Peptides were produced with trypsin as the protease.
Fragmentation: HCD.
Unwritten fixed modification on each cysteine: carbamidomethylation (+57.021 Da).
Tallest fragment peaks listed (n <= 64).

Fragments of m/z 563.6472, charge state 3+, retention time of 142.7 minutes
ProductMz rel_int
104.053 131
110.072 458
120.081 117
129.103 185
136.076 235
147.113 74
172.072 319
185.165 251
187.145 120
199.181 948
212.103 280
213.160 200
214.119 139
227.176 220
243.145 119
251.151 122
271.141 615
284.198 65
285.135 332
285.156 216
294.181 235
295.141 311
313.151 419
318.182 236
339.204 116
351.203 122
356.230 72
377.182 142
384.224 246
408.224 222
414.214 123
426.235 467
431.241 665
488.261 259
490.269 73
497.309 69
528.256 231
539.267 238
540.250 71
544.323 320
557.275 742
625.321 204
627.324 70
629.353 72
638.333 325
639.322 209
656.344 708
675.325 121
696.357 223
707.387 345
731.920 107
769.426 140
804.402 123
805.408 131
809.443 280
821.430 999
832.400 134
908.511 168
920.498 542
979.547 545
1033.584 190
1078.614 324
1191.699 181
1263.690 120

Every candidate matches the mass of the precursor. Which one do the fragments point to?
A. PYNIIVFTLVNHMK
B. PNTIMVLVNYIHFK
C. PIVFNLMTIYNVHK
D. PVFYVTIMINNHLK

Candidate B. Matched b and y ions stand at 1 for A, 15 for B, 1 for C and 2 for D.

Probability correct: 0.99
Assignments: imm M 104.053, imm H 110.072, imm F 120.081, y1-H2O 129.103, imm Y 136.076, y1 147.113, int VL-CO 185.165, b2 212.103, int VL 213.160, int VN 214.119, int IH 251.151, int HF 285.135, a3 285.156, y2 294.181, b3-H2O 295.141, b3 313.151, int VNY 377.182, b4-H2O 408.224, y3-NH3 414.214, b4 426.235, y3 431.241, int LVNY 490.269, int NYIH 528.256, b5-H2O 539.267, b5-NH3 540.250, y4 544.323, b5 557.275, b6-H2O 638.333, b6-NH3 639.322, b6 656.344, y5 707.387, b7 769.426, y6-NH3 804.402, y6 821.430, y7 920.498, y8 1033.584, y10 1263.690